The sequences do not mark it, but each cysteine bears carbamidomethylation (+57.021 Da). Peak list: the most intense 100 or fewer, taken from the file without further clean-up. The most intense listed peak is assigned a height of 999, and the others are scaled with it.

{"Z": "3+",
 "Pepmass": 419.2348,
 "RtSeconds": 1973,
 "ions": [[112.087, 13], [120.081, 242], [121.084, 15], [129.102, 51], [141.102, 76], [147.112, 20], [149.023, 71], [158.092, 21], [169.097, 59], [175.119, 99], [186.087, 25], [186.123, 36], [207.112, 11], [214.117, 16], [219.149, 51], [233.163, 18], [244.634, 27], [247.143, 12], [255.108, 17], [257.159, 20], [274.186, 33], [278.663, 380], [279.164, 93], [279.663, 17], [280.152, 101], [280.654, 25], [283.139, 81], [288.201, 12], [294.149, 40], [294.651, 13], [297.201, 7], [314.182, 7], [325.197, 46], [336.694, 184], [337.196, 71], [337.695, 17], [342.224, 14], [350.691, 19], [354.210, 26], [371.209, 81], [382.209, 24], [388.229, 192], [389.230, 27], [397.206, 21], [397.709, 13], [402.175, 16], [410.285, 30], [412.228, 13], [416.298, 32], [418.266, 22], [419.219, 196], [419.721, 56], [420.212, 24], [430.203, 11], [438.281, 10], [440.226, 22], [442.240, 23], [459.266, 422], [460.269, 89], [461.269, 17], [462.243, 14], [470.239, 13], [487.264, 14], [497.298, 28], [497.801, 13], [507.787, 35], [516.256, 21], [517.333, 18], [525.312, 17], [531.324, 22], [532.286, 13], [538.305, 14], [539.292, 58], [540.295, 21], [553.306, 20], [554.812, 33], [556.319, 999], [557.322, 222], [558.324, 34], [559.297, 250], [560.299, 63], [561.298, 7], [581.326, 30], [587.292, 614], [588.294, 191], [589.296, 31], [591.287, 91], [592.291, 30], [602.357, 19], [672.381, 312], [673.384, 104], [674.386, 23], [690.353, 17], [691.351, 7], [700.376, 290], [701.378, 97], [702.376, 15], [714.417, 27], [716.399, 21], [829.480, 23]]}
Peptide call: FDRPALPANVR (confidence 99%)
Calculated monoisotopic mass: 1254.6833 Da
Precursor mass error: -0.6 ppm
Cleavages seen: 9 of 10
Source protein: A-kinase anchor protein 11 (AKAP11, Q9UKA4)
Location: 403-413
Protein's organism: Homo sapiens
Stretches of unproven order: R3-P4
Ions assigned:
Imm-R-NH3: 112.087
Imm-F: 120.081
Imm-F M+1: 121.084
internal PA-CO: 141.102
y1-NH3: 158.092
internal PA: 169.097
y1: 175.119
internal AN: 186.087
internal NV-CO: 186.123
internal NV: 214.117
y2-NH3: 257.159
y2: 274.186
y5²⁺: 278.663
y5²⁺ M+1: 279.164
y5²⁺ M+2: 279.663
internal PAN: 283.139
b5²⁺: 294.149
b5²⁺ M+1: 294.651
internal RPA: 325.197
b6²⁺: 350.691
internal PANV: 382.209
y3: 388.229
y3 M+1: 389.230
b3-NH3: 402.175
internal RPAL: 438.281
internal DRPA: 440.226
y4-NH3: 442.240
y4: 459.266
y4 M+1: 460.269
y4 M+2: 461.269
y9²⁺: 497.298
y9²⁺ M+1: 497.801
b4: 516.256
b10-H2O²⁺: 532.286
y5-NH3: 539.292
y5-NH3 M+1: 540.295
y10²⁺: 554.812
y5: 556.319
y5 M+1: 557.322
y5 M+2: 558.324
a5: 559.297
a5 M+1: 560.299
a5 M+2: 561.298
b5: 587.292
b5 M+1: 588.294
b5 M+2: 589.296
a6: 672.381
a6 M+1: 673.384
a6 M+2: 674.386
b6: 700.376
b6 M+1: 701.378
b6 M+2: 702.376

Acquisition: The sample was sourced from Homo sapiens. Digestion of the proteins employed trypsin. Fragmented using HCD.